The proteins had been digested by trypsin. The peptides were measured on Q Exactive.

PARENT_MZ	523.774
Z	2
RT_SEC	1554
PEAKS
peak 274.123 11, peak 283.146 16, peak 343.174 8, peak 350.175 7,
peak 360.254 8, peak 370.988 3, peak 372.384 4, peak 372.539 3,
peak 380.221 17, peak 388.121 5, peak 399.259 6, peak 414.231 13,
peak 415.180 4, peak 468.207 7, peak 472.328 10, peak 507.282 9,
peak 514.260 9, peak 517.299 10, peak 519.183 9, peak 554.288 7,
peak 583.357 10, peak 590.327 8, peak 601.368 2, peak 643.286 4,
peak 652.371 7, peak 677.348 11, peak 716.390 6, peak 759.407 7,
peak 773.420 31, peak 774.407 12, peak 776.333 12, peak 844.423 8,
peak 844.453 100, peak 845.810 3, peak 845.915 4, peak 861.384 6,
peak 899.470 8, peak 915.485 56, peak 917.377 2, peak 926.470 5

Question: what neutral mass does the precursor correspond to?
M = (m/z − 1.00728) × 2 = 1045.533 Da.

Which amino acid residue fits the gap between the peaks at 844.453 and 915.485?
They sit 71.032 apart, and that matches alanine (A) (residue mass 71.037).

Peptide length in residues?
10 residues in total.

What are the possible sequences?
MAAGDEILAR - very strong

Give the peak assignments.
b(3) 274.123
int(GDEI) 415.180
y(4) 472.328
y(5)-H2O 583.357
y(5) 601.368
y(6) 716.390
y(7) 773.420
y(8) 844.453
y(9) 915.485

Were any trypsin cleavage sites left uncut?
Missed sites: 0.

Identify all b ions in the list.
b3.